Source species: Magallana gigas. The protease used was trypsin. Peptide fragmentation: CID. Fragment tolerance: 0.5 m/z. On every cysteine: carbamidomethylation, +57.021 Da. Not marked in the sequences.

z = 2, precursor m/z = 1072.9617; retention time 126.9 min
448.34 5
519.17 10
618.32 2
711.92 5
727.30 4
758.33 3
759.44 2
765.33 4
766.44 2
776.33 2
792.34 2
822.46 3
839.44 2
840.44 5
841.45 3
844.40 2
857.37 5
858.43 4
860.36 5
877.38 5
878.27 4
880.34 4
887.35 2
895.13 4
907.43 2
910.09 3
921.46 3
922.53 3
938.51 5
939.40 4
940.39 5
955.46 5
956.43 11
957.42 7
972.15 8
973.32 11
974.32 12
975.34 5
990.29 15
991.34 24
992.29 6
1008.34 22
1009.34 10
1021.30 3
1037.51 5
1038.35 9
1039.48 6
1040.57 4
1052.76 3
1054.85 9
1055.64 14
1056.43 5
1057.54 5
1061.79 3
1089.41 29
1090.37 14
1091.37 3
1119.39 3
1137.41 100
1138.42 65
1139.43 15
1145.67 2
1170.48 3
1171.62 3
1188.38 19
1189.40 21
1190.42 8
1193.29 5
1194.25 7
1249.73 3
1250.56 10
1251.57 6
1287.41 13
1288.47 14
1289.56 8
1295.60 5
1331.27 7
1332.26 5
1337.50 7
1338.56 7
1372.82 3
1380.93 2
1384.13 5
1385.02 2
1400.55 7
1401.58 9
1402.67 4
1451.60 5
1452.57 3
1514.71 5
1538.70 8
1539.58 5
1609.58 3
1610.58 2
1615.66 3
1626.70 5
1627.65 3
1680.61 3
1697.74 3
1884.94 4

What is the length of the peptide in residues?
A total of 18 residues.

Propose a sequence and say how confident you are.
SEDFQSNSLPCDFVAWDK (secure, 99%)

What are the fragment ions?
1137.41,y9+
1138.42,y9+ 13C
991.34,b9-NH3+
1008.34,b9+
990.29,b9-H2O+
519.17,y4+
1009.34,b9+ 13C
1250.56,y10+
1538.70,y13+
1337.50,y11+
1338.56,y11+ 13C
992.29,b9-NH3+ 13C
1251.57,y10+ 13C
1626.70,b14+
1539.58,y13+ 13C
1451.60,y12+
877.38,b8-H2O+
880.34,y7+
765.33,y6+
1452.57,y12+ 13C
1680.61,b15-NH3+
1609.58,b14-NH3+
1627.65,b14+ 13C
1697.74,b15+
1119.39,y9-H2O+
907.43,y15++
1610.58,b14-NH3+ 13C
766.44,y6+ 13C
618.32,y5+

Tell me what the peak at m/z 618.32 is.
The identity of the m/z 618.32 peak is y5+: the last 5 residues (VAWDK), charge 1+.